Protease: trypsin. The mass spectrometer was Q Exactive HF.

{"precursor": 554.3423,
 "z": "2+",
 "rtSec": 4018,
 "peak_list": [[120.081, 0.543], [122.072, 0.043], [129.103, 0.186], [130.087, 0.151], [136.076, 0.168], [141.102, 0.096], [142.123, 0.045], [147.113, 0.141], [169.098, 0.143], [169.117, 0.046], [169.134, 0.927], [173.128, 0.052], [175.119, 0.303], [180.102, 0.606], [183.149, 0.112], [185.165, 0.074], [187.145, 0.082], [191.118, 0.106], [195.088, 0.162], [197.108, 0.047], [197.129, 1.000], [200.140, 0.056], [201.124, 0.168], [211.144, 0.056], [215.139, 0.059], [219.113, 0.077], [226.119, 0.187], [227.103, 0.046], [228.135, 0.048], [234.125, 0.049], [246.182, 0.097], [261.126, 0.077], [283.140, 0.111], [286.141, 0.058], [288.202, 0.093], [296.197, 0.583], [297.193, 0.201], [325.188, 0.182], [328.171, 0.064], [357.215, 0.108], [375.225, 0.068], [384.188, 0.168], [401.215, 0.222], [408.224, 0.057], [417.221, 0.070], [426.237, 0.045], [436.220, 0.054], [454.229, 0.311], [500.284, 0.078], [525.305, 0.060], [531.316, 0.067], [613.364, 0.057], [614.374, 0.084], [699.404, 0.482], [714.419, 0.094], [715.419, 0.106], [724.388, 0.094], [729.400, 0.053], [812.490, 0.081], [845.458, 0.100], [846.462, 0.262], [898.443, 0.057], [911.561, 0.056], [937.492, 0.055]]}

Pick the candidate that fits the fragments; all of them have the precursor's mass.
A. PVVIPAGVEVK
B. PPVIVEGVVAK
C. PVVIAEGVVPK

A - PVVIPAGVEVK.

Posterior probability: 99%
Ions assigned: 129.103 y1-H2O+, 130.087 y1-NH3+, 147.113 y1+, 169.134 a2+, 197.129 b2+, 226.119 int. PAG, 228.135 int. AGV, 246.182 y2+, 286.141 int. GVE, 296.197 b3+, 325.188 int. PAGV, 357.215 y3-H2O+, 375.225 y3+, 454.229 int. PAGVE, 531.316 y5+, 699.404 y7+, 812.490 y8+, 911.561 y9+